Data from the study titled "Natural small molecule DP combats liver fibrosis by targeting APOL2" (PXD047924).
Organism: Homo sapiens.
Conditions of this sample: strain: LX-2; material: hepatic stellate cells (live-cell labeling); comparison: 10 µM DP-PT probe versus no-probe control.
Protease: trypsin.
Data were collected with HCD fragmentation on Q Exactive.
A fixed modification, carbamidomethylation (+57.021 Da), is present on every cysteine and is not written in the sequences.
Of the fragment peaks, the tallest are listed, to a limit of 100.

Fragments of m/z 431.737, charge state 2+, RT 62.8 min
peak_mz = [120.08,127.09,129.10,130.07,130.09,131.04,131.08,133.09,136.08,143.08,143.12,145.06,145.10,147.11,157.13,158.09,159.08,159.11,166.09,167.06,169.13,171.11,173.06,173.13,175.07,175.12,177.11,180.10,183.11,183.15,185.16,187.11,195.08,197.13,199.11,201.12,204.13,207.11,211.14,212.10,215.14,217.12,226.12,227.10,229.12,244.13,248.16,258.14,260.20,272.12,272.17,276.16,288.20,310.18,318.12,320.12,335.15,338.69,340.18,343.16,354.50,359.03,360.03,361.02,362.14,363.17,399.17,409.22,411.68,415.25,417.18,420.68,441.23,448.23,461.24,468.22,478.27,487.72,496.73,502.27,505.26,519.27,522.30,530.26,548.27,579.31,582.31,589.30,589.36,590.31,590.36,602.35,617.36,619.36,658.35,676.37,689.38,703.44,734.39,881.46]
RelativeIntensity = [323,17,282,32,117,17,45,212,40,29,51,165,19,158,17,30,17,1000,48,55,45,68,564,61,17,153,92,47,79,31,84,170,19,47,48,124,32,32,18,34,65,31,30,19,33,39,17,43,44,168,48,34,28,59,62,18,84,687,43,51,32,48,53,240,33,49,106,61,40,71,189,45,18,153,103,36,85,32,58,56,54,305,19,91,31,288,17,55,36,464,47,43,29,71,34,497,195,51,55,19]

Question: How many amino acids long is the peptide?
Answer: 7 residues.

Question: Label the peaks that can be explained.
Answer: 147.11 [y1+ +K]; 260.20 [y2+ +L]; 478.27 [y3+ +W(diox)]; 579.31 [y4+ +T]; 676.37 [y5+ +P]; 338.69 [y5++]; 187.11 [b2+ +SV]; 129.10 [y1-H2O+]; 130.09 [y1-NH3+]; 461.24 [y3-NH3+]; 658.35 [y5-H2O+]; 159.11 [a2+]; 399.17 [internal-PTW(diox)-H2O]; 417.18 [internal-PTW(diox)]; 530.26 [internal-PTW(diox)L]

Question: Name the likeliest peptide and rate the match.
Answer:
* SVPTW(diox)LK | 0.90